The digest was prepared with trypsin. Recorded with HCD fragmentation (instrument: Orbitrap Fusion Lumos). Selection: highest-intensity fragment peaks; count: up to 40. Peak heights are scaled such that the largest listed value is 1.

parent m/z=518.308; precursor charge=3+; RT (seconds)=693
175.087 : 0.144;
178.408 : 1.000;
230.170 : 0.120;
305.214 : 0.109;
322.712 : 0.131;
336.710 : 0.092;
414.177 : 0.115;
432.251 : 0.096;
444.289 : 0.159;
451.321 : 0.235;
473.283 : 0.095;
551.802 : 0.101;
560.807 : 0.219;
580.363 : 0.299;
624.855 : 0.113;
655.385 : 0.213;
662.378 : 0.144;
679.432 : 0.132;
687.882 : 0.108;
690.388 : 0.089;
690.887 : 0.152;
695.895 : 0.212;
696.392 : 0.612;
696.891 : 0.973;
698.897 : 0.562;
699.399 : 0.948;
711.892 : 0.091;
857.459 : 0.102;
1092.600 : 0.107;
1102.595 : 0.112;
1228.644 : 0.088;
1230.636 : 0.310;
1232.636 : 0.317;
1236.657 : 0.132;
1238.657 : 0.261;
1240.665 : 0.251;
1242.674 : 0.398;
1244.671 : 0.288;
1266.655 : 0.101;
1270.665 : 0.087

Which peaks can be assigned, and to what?
* 451.321 = y1
* 580.363 = y2
* 679.432 = y3
* 1092.600 = y7
* 336.710 = b4++
* 1102.595 = b7
* 551.802 = b7++
* 432.251 = y4-H2O++
* 655.385 = b4-NH3
* 857.459 = b5-NH3
* 305.214 = cleaved tag

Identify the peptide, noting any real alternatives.
  (+304.21)-RPGGW(+15.99)VEK(+304.21) [90%]